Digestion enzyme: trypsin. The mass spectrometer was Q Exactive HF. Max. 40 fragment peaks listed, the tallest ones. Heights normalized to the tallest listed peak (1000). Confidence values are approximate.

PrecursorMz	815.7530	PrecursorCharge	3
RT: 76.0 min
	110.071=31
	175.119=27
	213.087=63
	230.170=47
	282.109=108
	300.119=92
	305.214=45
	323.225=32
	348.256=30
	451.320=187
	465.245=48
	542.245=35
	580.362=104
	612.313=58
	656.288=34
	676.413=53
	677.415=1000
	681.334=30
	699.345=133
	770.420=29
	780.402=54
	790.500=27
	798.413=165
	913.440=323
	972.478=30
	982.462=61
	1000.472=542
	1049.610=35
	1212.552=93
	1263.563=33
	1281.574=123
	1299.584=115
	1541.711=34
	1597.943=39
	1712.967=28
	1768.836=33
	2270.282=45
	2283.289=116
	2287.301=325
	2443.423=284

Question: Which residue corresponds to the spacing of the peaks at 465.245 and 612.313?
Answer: The observed gap, 147.068, agrees with the residue mass of phenylalanine (F), 147.068.

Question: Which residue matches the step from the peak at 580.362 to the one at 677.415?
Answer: Spacing 97.053 -> proline (P), residue mass 97.053.

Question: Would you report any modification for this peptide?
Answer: Yes, a TMTpro tag on the N-terminus, carbamidomethylation on C1 and a TMTpro tag on K16.

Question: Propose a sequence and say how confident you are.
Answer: [+304.2071]-C[+57.0215]FSVDSPDSLENIPEK[+304.2071]
Probability: 99%

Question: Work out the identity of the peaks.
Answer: 677.415 is y3, 1000.472 is b6, 913.440 is b5, 451.320 is y1, 798.413 is b4, 699.345 is b3, 1281.574 is b9-H2O, 1299.584 is b9, 282.109 is int(DSP-H2O), 580.362 is y2, 1212.552 is b8, 300.119 is int(DSP), 213.087 is int(PD), 982.462 is b6-H2O, 612.313 is b2, 780.402 is b4-H2O, 465.245 is b1, 305.214 is tag ion, 542.245 is int(PDSLE), 1541.711 is b11, 656.288 is int(PDSLEN), 1768.836 is b13, 972.478 is a6, 681.334 is b3-H2O, 770.420 is a4, 790.500 is y4

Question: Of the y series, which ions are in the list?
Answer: y1, y2, y3 and y4.

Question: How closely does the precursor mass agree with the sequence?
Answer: The theoretical m/z is 815.7536, which gives an error of -0.8 ppm.